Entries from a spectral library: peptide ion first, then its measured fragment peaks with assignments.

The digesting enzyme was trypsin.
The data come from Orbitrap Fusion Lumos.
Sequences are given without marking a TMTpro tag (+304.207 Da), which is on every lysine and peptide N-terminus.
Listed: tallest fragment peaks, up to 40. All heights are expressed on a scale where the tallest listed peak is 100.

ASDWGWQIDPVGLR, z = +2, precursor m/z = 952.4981
175.118 ... 4% = y1
226.817 ... 9%
226.833 ... 2%
230.169 ... 3%
254.149 ... 1% = int. PVG
305.214 ... 2% = intact tag
328.197 ... 2% = y3-NH3
345.224 ... 2% = y3
348.257 ... 2% = a1
376.251 ... 6% = b1
523.334 ... 3%
524.317 ... 6% = y5-NH3
541.344 ... 100% = y5
578.310 ... 13% = b3
639.349 ... 2% = y6-NH3
656.371 ... 2% = y6
764.383 ... 4% = b4
821.408 ... 6% = b5
897.516 ... 2% = y8
943.995 ... 2% = precursor-NH3²⁺
979.494 ... 2% = a6
1007.489 ... 4% = b6
1135.548 ... 2% = b7
1136.552 ... 4%
1140.610 ... 1% = y10
1141.616 ... 3%
1249.649 ... 2%
1326.693 ... 7% = y11
1327.696 ... 17%
1363.656 ... 8% = b9
1364.659 ... 15%
1528.751 ... 2% = y13
1529.754 ... 3% = y13 M+1
1600.810 ... 1%
1675.831 ... 2%
1731.863 ... 2%
1732.856 ... 2%
1743.860 ... 4%
1747.872 ... 15%
1749.878 ... 23%
Chance of being right: 99%

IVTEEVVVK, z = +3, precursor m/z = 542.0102
136.075 ... 20%
211.144 ... 8%
213.087 ... 9%
217.082 ... 7%
226.810 ... 8%
226.825 ... 52%
229.100 ... 9%
230.170 ... 8%
235.092 ... 27%
259.093 ... 7% = int. EE
305.213 ... 18% = intact tag
365.226 ... 15%
390.302 ... 16% = a1
406.261 ... 11%
409.677 ... 9%
418.297 ... 48% = b1
451.319 ... 97% = y1
475.319 ... 50%
479.350 ... 22%
508.341 ... 9%
517.366 ... 33% = b2
519.346 ... 12%
550.387 ... 84% = y2
578.418 ... 12%
600.401 ... 14% = b3-H2O
610.387 ... 23%
611.389 ... 23%
618.414 ... 23% = b3
638.383 ... 87%
639.385 ... 100%
649.454 ... 29% = y3
707.459 ... 9%
747.458 ... 48% = b4
748.399 ... 18%
819.453 ... 14%
821.525 ... 13%
848.510 ... 12%
849.518 ... 21%
876.498 ... 84% = b5
975.566 ... 16% = b6
Chance of being right: 99%